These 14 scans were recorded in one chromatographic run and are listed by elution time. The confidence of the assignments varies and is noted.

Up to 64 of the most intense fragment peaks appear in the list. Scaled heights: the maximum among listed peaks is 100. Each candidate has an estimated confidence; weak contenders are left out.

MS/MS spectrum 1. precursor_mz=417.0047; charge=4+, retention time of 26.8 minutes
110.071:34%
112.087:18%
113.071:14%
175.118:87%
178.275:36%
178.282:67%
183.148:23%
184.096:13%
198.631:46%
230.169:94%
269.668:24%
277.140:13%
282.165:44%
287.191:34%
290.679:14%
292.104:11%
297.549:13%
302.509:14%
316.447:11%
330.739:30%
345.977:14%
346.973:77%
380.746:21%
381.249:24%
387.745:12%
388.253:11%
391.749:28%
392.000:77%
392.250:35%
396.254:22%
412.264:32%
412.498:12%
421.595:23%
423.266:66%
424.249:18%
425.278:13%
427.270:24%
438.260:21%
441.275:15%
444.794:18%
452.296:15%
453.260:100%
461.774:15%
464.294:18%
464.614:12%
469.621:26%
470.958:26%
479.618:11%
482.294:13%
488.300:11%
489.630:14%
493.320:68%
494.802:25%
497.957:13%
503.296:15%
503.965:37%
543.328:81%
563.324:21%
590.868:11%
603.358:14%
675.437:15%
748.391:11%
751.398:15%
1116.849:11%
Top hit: [+229.1629]-GHRPLDK[+100.0160]K[+229.1629]R
Assignment confidence: very likely
Monoisotopic mass: 1663.9888 Da; Bonds covered: 7 of 8; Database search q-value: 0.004
Explained peaks: Imm-H 110.071 | Imm-R-NH3 112.087 | y1 175.118 | cleaved tag 230.169 | b3-NH3 2+ 282.165 | b1 287.191 | b3 2+ 290.679 | b6 3+ 302.509 | y3 2+ 380.746 | a2 396.254 | precursor-H2O 4+ 412.498 | b2 424.249 | y4 2+ 438.260 | b6 2+ 453.260 | y5 2+ 494.802 | y6 2+ 543.328 | b3-NH3 563.324

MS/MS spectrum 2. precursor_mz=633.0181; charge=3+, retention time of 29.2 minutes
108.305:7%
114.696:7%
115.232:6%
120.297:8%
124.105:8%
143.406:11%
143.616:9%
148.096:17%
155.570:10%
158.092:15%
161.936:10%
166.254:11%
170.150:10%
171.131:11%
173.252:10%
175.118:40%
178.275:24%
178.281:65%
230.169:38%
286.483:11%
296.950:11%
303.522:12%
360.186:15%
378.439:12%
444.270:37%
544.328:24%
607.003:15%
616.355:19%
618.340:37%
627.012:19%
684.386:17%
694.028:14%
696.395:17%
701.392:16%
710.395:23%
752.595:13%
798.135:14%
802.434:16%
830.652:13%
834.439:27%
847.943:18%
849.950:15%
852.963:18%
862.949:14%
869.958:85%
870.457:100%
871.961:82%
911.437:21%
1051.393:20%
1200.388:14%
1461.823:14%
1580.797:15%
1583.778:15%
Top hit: [+229.1629]-GNEK[+229.1629]VTSGSTTTTR
Assignment confidence: near certain
Monoisotopic mass: 1896.0318 Da; Bonds covered: 7 of 13; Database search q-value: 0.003
Explained peaks: y1-NH3 158.092 | y1 175.118 | cleaved tag 230.169 | y3-NH3 360.186 | b4 2+ 444.270 | b6 2+ 544.328 | b8 2+ 616.355 | precursor-H2O 3+ 627.012 | y11 2+ 684.386 | b10-H2O 2+ 701.392 | b10 2+ 710.395 | b12-H2O 2+ 802.434 | b13-H2O 2+ 852.963 | y9 911.437

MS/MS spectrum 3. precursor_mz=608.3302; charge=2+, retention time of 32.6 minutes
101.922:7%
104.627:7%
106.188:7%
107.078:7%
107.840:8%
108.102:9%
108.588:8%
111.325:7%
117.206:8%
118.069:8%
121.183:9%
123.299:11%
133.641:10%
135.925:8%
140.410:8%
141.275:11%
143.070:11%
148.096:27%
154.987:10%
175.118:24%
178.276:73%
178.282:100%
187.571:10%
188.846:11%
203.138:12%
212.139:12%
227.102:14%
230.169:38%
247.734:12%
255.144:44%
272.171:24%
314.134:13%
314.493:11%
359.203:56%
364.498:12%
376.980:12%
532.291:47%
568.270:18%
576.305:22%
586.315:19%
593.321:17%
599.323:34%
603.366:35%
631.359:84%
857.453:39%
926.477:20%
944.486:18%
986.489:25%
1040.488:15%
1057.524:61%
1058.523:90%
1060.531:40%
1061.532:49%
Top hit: [+229.1629]-GTGSVPESPR
Assignment confidence: near certain
Monoisotopic mass: 1214.6458 Da; Bonds covered: 5 of 9; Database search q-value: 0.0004
Explained peaks: y1 175.118 | cleaved tag 230.169 | y2-NH3 255.144 | y2 272.171 | int PES 314.134 | y3 359.203 | b4 532.291 | y5-NH3 568.270 | precursor-H2O 2+ 599.323 | a5 603.366 | b5 631.359 | b7 857.453 | b8-H2O 926.477 | b8 944.486

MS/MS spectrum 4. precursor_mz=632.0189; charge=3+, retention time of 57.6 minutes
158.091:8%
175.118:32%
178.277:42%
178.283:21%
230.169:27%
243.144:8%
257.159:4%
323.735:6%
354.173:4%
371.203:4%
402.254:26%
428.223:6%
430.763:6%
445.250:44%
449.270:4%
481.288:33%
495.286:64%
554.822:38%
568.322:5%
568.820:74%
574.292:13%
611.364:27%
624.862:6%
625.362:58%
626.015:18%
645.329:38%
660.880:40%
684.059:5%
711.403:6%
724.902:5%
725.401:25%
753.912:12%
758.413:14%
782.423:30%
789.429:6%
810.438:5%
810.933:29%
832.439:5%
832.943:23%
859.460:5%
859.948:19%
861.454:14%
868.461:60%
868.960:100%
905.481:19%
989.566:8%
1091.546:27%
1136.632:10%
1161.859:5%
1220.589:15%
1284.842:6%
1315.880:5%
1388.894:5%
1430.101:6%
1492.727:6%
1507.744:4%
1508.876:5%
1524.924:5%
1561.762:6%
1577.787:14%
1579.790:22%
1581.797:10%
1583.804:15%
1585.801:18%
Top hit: [+229.1629]-SK[+229.1629]EGEFIAEGGGVR
Assignment confidence: near certain
Monoisotopic mass: 1893.0362 Da; Bonds covered: 13 of 13; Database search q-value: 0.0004
Explained peaks: y1-NH3 158.091 | y1 175.118 | cleaved tag 230.169 | y2-NH3 257.159 | y4-NH3 371.203 | b3 2+ 402.254 | y5-NH3 428.223 | b4 2+ 430.763 | y5 445.250 | b5 2+ 495.286 | b6 2+ 568.820 | y6 574.292 | b7 2+ 625.362 | precursor-H2O 3+ 626.015 | y7 645.329 | b8 2+ 660.880 | b9 2+ 725.401 | b10 2+ 753.912 | y8 758.413 | b11 2+ 782.423 | y13 2+ 789.429 | b12 2+ 810.933 | y9 905.481 | b5 989.566 | y11 1091.546 | b6 1136.632 | y12 1220.589

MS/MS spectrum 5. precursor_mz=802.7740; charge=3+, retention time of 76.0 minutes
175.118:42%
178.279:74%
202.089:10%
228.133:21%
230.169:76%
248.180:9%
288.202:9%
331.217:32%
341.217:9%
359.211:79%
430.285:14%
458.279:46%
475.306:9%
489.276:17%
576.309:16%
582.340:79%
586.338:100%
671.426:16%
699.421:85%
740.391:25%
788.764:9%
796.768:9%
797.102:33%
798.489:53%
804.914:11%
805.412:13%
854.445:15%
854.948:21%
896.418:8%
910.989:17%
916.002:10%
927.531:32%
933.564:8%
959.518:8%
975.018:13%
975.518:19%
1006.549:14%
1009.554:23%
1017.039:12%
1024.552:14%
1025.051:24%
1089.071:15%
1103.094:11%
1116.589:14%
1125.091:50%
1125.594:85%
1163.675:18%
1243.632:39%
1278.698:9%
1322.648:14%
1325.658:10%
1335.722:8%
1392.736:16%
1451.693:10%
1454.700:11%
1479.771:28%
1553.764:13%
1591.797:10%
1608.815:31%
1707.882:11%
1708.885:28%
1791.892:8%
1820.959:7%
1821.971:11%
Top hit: [+229.1629]-EVQMVESGGDLVK[+229.1629]SGGSLR
Assignment confidence: toss-up
Explained peaks: y1 175.118 | cleaved tag 230.169 | y2 288.202 | a1 331.217 | b1 359.211 | a2 430.285 | b2 458.279 | y5 489.276 | y6 576.309 | b3 586.338 | precursor-H2O 3+ 796.768 | precursor-NH3 3+ 797.102 | y16 2+ 910.989 | b13 2+ 916.002 | y7 933.564 | b14 2+ 959.518 | y17 2+ 975.018 | y17 2+ isotope 975.518 | y18 2+ 1024.552 | y18 2+ isotope 1025.051 | b18 2+ 1116.589 | y16 1820.959 | y16 isotope 1821.971

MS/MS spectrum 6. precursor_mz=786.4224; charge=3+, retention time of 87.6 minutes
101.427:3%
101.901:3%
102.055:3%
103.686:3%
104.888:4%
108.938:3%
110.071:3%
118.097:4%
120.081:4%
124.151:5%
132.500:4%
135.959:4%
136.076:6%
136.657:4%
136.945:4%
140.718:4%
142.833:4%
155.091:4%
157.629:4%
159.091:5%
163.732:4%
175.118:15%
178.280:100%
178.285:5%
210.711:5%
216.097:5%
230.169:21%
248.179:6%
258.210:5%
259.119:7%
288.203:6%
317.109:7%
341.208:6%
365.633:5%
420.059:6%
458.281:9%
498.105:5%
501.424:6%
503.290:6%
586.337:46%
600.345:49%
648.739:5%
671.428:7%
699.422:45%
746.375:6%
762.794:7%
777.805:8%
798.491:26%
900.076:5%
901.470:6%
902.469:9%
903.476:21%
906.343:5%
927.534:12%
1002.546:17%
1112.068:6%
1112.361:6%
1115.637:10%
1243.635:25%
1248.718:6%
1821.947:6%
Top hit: [+229.1629]-EVQLVETEGDLVK[+100.0160]PGGSLR selected as M+2
Assignment confidence: toss-up
Explained peaks: Imm-E 102.055 | y1 175.118 | cleaved tag 230.169 | y2 288.203 | b2 458.281 | b3 586.337 | a4 671.428 | b4 699.422 | b5 798.491 | b6 927.534

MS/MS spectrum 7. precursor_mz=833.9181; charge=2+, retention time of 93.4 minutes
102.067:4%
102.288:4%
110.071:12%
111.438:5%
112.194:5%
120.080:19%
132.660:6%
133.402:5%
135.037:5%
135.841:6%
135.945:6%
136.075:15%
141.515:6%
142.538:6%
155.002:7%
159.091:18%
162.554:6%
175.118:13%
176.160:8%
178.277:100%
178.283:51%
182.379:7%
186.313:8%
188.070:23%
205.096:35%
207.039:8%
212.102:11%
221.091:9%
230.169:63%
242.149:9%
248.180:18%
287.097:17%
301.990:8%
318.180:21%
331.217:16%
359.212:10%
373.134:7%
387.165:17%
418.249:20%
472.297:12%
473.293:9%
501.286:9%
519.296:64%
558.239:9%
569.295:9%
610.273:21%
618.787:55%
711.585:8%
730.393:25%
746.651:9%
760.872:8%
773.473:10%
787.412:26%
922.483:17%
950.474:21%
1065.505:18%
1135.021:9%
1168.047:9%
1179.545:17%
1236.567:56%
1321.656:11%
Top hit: [+229.1629]-TSTPNGYDNGIIW
Assignment confidence: near certain
Monoisotopic mass: 1665.8201 Da; Bonds covered: 11 of 12; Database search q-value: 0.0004
Explained peaks: Imm-Y 136.075 | Imm-W 159.091 | y1 205.096 | cleaved tag 230.169 | int DNG 287.097 | y2 318.180 | b1 331.217 | b2 418.249 | b3-H2O 501.286 | b3 519.296 | b5 730.393 | b6 787.412 | a7 922.483 | b7 950.474 | b8 1065.505 | b9 1179.545 | b10 1236.567

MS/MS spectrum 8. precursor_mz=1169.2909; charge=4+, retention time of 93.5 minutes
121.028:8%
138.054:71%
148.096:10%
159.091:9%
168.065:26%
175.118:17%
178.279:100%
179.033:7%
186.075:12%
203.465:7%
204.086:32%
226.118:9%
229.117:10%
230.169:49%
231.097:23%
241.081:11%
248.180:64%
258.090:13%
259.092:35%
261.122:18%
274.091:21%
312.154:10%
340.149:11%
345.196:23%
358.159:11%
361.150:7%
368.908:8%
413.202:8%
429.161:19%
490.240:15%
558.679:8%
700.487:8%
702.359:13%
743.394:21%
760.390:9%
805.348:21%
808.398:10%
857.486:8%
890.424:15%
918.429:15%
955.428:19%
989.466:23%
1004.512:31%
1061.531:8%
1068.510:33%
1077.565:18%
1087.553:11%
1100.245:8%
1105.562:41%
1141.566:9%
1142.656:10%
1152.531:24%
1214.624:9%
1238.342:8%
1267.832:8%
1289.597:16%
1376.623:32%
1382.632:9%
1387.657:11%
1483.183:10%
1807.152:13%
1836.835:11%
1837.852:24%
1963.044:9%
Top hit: [+229.1629]-EEVVTVGNSVDQGLNQPTDDSC[+57.0215]FDPYTVSHYAIGEEWER selected as M+2
Assignment confidence: toss-up
Explained peaks: Imm-W 159.091 | y1 175.118 | cleaved tag 230.169 | y3 490.240 | y6 805.348 | y7 918.429 | y8 989.466 | y9 1152.531 | y10 1289.597 | y11 1376.623 | y15 1836.835 | y15 isotope 1837.852

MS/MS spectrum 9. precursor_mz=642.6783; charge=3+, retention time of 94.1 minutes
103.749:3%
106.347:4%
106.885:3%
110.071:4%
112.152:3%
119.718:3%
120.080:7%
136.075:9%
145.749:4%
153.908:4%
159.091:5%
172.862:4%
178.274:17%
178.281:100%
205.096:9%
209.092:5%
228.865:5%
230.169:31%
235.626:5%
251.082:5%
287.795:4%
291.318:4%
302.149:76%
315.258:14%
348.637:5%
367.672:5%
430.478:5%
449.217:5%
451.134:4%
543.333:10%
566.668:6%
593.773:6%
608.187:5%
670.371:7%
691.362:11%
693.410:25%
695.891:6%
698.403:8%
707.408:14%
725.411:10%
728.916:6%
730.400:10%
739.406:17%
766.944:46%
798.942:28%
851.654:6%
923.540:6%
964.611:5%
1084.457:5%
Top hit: [+229.1629]-IM[+15.9949]GGSVDAK[+229.1629]GSFPW
Assignment confidence: likely
Explained peaks: Imm-F 120.080 | Imm-W 159.091 | y1 205.096 | cleaved tag 230.169 | y2 302.149 | a1 315.258 | y3 449.217 | b5 691.362 | b10 2+ 695.891 | b11-H2O 2+ 730.400 | b11 2+ 739.406

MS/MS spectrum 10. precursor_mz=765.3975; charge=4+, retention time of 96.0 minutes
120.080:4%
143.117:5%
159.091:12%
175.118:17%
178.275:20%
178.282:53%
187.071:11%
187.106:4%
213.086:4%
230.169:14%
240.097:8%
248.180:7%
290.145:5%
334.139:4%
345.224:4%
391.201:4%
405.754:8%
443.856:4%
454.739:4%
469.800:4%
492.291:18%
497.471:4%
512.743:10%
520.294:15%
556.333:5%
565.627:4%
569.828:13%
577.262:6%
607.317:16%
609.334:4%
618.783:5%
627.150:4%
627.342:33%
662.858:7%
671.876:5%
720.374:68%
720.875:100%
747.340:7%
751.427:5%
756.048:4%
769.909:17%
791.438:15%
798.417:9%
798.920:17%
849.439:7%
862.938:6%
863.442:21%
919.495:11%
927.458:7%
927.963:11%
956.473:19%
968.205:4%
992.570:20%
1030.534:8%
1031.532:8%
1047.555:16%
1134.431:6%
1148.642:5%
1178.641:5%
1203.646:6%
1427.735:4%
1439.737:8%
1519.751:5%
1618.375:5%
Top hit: [+229.1629]-GSRPGAVGGAVDADVGEEGVQQALDFAVR selected as M+2
Assignment confidence: near certain
Monoisotopic mass: 3055.5526 Da; Bonds covered: 16 of 28
Explained peaks: Imm-F 120.080 | y1 175.118 | cleaved tag 230.169 | int DFA 334.139 | y3 345.224 | y4 492.291 | b10 2+ 520.294 | b11 2+ 569.828 | y5 607.317 | b12 2+ 627.342 | b13 2+ 662.858 | b14 2+ 720.374 | b14 2+ isotope 720.875 | b15 2+ 769.909 | y7 791.438 | b16 2+ 798.417 | b16 2+ isotope 798.920 | b17 2+ 862.938 | b17 2+ isotope 863.442 | y8 919.495 | b18 2+ 927.458 | b18 2+ isotope 927.963 | y9-NH3 1030.534 | y9-NH3 isotope 1031.532 | y9 1047.555 | y11 1203.646 | b14 1439.737

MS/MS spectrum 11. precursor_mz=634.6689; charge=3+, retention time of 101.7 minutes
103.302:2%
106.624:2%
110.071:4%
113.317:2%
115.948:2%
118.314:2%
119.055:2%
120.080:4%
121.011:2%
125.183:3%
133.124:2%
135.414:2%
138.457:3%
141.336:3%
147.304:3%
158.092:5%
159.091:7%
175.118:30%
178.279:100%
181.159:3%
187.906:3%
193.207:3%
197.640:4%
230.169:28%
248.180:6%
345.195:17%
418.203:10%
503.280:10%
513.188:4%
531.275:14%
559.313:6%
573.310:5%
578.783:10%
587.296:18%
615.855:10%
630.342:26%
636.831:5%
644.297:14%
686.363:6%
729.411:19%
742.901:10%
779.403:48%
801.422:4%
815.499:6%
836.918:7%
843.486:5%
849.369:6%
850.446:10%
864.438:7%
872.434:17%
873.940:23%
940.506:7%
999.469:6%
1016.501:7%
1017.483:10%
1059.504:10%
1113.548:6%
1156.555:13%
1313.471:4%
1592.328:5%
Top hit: [+229.1629]-DWVVPPLSIPENER and a sodium ion in place of a proton (+21.982 Da), position not fixed by the fragments
Assignment confidence: toss-up
Explained peaks: y1-NH3 158.092 | Imm-W 159.091 | y1 175.118 | cleaved tag 230.169 | b1 345.195 | y3 418.203 | a2 503.280 | b2 531.275 | y10-NH3 2+ 578.783 | y10 2+ 587.296 | b3 630.342 | y11 2+ 636.831 | y12 2+ 686.363 | b4 729.411 | y13 2+ 779.403 | y7-NH3 849.369 | y9-NH3 1059.504 | y10-NH3 1156.555

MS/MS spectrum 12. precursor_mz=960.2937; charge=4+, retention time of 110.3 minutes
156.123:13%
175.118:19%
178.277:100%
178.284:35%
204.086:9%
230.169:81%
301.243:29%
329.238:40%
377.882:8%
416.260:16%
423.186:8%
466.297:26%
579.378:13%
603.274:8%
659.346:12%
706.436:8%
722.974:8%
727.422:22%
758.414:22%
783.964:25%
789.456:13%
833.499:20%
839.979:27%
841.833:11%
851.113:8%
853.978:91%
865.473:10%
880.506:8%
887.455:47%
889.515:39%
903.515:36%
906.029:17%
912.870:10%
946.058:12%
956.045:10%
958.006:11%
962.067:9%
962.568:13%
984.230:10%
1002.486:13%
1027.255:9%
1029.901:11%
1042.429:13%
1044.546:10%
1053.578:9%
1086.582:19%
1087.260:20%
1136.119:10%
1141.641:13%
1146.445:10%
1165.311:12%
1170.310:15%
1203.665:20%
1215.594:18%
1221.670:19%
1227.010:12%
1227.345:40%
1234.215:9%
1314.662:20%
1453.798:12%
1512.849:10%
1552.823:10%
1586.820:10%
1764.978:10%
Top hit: [+229.1629]-VHLTAEEK[+229.1629]SLVSGLWGK[+229.1629]VNVDEVGGEALGR selected as M+1
Assignment confidence: near certain
Monoisotopic mass: 3836.1405 Da; Bonds covered: 17 of 29; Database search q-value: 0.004
Explained peaks: y1 175.118 | cleaved tag 230.169 | a1 301.243 | b1 329.238 | y4 416.260 | b2 466.297 | b3 579.378 | y7 659.346 | b9 2+ 727.422 | y8 758.414 | b10 2+ 783.964 | b11 2+ 833.499 | b17 3+ 841.833 | b6 880.506 | y9 887.455 | b19 3+ 912.870 | y16 2+ 958.006 | b14 2+ 962.067 | b14 2+ isotope 962.568 | b21 3+ 984.230 | y10 1002.486 | b22 3+ 1027.255 | y19 2+ 1086.582 | y20 2+ 1136.119 | y29 3+ 1170.310 | y12 1215.594 | b29 3+ 1221.670 | y13 1314.662

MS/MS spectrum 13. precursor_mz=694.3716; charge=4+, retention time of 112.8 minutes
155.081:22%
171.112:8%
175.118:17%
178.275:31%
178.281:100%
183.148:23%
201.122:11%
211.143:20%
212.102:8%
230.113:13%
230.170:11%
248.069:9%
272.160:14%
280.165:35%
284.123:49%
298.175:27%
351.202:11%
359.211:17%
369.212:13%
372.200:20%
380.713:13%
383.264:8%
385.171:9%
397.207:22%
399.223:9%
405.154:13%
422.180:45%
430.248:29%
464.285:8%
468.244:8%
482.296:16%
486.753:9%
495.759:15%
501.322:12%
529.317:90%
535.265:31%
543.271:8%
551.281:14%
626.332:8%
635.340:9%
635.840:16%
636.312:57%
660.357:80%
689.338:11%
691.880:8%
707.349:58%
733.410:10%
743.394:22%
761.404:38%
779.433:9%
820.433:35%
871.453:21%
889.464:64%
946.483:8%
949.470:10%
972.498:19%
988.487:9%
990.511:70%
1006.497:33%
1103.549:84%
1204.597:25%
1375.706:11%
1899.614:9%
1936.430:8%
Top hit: [+229.1629]-EAVMTQTPLSLAVTPGELATISC[+57.0215]R
Assignment confidence: near certain
Monoisotopic mass: 2773.4557 Da; Bonds covered: 17 of 23; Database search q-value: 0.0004
Explained peaks: int PG 155.081 | int AV 171.112 | y1 175.118 | int PL-CO 183.148 | int LS 201.122 | int PL 211.143 | int TQ-H2O 212.102 | int TQ 230.113 | cleaved tag 230.170 | int SC[+57.0215] 248.069 | int SLA 272.160 | int PLS-H2O 280.165 | int PGE 284.123 | int PLS 298.175 | b1 359.211 | int AVTP 369.212 | int TPGE 385.171 | int PGEL 397.207 | int TPLS 399.223 | y3-NH3 405.154 | y3 422.180 | b2 430.248 | int PGELA 468.244 | int PLSLA 482.296 | a3 501.322 | b3 529.317 | y4 535.265 | y10-H2O 2+ 543.271 | y5 636.312 | b4 660.357 | y6-H2O 689.338 | y6 707.349 | a5 733.410 | b5-H2O 743.394 | b5 761.404 | y7 820.433 | b6-H2O 871.453 | b6 889.464 | y8 949.470 | b7-H2O 972.498 | y9-H2O 988.487 | b7 990.511 | y9 1006.497 | y10 1103.549 | y11 1204.597

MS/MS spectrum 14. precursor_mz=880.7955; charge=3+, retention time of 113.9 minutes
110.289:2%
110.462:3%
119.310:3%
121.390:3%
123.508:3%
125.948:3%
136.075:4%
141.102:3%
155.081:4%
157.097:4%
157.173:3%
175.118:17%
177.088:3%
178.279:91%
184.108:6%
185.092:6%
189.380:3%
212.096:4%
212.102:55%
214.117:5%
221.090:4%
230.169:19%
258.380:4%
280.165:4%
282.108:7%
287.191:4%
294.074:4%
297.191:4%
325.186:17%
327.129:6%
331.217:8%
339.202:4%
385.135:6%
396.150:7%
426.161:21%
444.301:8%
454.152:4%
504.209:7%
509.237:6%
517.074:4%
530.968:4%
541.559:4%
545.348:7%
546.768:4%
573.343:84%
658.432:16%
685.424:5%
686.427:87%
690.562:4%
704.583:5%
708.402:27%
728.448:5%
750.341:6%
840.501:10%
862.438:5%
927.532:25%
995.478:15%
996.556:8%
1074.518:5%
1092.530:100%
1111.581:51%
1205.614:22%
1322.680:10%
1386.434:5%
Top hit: [+229.1629]-TLEIPGSS[-18.0106]DPNIIPDGDFSSLVR
Assignment confidence: likely
Alternatives: [+229.1629]-TLEIPGSSD[-18.0106]PNIIPDGDFSSLVR, long shot
These differ only in where the modification sits.
Explained peaks (first sequence): int PG 155.081 | y1 175.118 | int PN-CO 184.108 | int PN 212.102 | cleaved tag 230.169 | int S[-18.0106]DP 282.108 | int PNI 325.186 | int DPN 327.129 | b1 331.217 | int PDGD 385.135 | int S[-18.0106]DPN 396.150 | int PGSS[-18.0106]D 426.161 | b2 444.301 | a3 545.348 | y10 2+ 546.768 | b3 573.343 | a4 658.432 | b4 686.427 | y6 708.402 | b6 840.501 | y8-H2O 862.438 | b7 927.532 | y9 995.478 | b8 996.556 | y10-H2O 1074.518 | y10 1092.530 | b9 1111.581 | y11 1205.614 | b11 1322.680

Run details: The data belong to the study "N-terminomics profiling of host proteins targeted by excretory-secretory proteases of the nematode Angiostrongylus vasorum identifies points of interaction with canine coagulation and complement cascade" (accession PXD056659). Species listed for the study: Canis lupus familiaris and Angiostrongylus vasorum. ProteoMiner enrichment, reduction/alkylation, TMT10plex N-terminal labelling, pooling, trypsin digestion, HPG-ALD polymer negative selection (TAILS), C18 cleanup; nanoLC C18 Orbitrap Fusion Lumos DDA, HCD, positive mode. Sample conditions: material: plasma (citrate); health: healthy; tmt channels: Angiostrongylus vasorum ESP-treated and PBS control, 5 dogs each; extract: post-polymer N-terminal peptides (TAILS). Digestion protease: trypsin. Mass spectrometer: Orbitrap Fusion Lumos. Fragmentation method: HCD.